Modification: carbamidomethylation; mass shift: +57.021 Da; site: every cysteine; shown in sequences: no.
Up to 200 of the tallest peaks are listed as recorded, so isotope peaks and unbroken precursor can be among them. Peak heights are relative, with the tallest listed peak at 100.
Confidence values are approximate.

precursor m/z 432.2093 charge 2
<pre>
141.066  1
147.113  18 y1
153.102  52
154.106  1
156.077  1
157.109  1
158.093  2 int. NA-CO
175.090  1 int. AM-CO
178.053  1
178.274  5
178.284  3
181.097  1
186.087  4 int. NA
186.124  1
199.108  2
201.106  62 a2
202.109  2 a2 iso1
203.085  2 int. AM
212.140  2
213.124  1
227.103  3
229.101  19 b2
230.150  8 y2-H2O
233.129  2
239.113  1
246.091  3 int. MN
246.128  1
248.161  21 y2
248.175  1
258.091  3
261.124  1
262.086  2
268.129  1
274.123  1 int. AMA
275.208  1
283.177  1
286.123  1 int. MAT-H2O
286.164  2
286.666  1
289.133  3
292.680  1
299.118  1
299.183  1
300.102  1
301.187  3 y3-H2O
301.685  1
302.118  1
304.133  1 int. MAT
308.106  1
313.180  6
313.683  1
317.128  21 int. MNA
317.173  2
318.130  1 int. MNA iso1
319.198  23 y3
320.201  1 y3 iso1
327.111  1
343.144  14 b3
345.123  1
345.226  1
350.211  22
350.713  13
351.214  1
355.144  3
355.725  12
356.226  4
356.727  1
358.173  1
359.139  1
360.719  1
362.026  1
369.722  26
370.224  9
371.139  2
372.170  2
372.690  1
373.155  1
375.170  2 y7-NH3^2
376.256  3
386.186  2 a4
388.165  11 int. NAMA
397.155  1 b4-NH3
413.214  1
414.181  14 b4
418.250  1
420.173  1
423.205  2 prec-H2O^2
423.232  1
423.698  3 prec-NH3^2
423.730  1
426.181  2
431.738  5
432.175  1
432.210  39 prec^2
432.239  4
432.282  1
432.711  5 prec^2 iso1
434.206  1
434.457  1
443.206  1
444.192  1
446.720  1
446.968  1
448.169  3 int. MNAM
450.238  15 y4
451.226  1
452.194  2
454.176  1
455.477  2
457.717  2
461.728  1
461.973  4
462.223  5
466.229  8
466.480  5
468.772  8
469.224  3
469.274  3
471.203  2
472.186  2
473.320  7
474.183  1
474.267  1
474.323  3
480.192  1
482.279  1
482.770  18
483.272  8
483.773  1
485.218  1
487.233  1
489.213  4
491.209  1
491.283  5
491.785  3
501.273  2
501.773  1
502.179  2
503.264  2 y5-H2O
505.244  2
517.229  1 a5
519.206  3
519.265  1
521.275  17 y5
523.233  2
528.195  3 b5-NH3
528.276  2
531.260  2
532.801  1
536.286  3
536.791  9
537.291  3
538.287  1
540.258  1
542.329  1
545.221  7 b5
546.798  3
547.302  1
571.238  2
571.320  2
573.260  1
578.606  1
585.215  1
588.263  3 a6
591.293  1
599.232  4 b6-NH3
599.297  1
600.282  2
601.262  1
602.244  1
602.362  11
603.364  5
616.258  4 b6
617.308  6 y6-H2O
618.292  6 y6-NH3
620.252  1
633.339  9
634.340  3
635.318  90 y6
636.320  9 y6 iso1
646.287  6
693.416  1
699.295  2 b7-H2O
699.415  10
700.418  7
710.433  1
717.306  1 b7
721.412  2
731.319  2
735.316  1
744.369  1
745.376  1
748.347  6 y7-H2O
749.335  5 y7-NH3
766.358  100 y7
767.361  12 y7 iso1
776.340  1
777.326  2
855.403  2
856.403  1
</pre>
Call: PMNAMATK
Certainty: firm, 99%
Also possible: none close
Formula: C35H62N10O11S2; Theoretical neutral mass: 862.4041 Da; Mass error: -0.1 ppm; Explained intensity: 55%; Bonds covered: 7 of 7; From protein: Rab11 family-interacting protein 1 (RAB11FIP1, Q6WKZ4); Precursor neutral mass: 862.404 Da; Order not fixed by the main ion series: none

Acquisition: The study's record names Homo sapiens and Mus musculus. The study asks how the dioxygenase JMJD5 acts on its targets and identifies arginine hydroxylation of ISY1, which then inhibits PRMT6. These runs analyse ISY1 in the presence of wild-type or catalytically dead JMJD5, in triplicate, presumably to detect the JMJD5-dependent hydroxylation. Sample details: genotype: JMJD5 wild type. Digested with trypsin. The measurements used Orbitrap Fusion Lumos as the mass spectrometer and HCD for fragmentation.